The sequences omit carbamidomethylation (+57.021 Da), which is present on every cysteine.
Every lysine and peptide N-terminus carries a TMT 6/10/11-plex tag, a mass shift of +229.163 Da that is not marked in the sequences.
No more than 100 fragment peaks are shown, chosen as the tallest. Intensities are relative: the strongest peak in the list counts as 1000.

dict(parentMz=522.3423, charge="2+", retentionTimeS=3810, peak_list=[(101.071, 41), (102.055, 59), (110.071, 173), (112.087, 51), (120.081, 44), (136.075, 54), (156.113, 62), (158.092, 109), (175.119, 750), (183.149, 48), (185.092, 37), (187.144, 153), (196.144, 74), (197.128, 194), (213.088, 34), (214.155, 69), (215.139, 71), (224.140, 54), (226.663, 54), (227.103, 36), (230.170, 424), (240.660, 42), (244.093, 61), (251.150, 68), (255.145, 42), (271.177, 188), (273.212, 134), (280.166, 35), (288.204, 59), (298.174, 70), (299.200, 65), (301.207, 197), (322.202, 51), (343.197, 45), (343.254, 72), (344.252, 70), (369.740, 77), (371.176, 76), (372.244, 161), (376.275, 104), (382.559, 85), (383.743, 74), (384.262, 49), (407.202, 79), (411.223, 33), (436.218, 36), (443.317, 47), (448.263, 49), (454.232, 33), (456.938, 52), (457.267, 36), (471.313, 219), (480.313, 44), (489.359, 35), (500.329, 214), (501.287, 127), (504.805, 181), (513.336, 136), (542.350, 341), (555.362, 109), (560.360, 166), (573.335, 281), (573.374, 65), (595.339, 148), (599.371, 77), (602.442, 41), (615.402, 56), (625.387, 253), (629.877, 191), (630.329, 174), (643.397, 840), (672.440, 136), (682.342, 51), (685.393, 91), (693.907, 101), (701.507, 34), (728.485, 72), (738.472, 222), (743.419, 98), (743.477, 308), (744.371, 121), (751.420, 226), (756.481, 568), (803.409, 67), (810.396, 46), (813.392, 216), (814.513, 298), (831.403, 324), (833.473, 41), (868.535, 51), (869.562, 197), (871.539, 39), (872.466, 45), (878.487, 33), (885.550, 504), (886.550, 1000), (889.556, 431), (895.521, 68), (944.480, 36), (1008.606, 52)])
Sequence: AAVATLLR - 99%
Modified residues: only the fixed ones
Precursor error: -0.1 ppm
Explained intensity: 42%
Backbone bonds with an ion: 7 of 7
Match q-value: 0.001
Organism: Felis catus
Measured neutral mass: 1042.670 Da
Order not fixed by the main ion series: none
Marked peaks: b5 = 643.397; y1 = 175.119; b6 = 756.481; whole tag = 230.170; b4 = 542.350; y7 = 743.477; b5-18 = 625.387; b6-18 = 738.472; b3 = 471.313; b1 = 301.207; b7 = 869.562; y2-17 = 271.177; b2 = 372.244; p-18^2 = 513.336; y6 = 672.440; a1 = 273.212; y1-17 = 158.092; y5-18 = 555.362; a6 = 728.485; a2 = 344.252; y5 = 573.374; y2 = 288.204; a5 = 615.402; imm(R-17) = 112.087; y3-17 = 384.262; a3 = 443.317; internal AVAT = 343.197

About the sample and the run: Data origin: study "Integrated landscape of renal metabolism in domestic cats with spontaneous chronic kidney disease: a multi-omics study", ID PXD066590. Taxon: Felis catus. Experimental condition: material: kidney medulla. Proteins were subjected to digestion with trypsin. Data acquired on Orbitrap Fusion Lumos.